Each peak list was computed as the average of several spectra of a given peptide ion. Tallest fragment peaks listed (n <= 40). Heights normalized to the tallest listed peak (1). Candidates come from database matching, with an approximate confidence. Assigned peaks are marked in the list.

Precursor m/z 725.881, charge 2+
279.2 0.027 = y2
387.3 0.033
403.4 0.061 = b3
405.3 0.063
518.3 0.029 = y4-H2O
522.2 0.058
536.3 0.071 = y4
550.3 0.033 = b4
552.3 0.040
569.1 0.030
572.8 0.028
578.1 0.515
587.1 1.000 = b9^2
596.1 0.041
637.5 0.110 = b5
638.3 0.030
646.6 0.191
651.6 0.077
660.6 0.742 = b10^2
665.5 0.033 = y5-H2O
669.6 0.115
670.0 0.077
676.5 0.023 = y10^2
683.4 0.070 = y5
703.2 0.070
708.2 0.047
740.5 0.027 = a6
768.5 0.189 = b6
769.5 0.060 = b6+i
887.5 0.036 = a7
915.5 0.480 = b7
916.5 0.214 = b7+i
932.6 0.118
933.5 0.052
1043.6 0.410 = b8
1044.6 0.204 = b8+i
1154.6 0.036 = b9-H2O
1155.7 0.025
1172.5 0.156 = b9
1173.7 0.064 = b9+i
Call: VFRFSMFKEFL - 0.99
Calculated mass: 1449.7479 Da | Protein: Vitellogenin-1 (VTG1, P87498) | Location: 630-640 | Species: Gallus gallus | Order not fixed by the main ion series: F2-R3

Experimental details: The sample was prepared from Gallus gallus. For these spectra the fragmentation method was CID. Expect fragment mass errors of up to 0.5 m/z.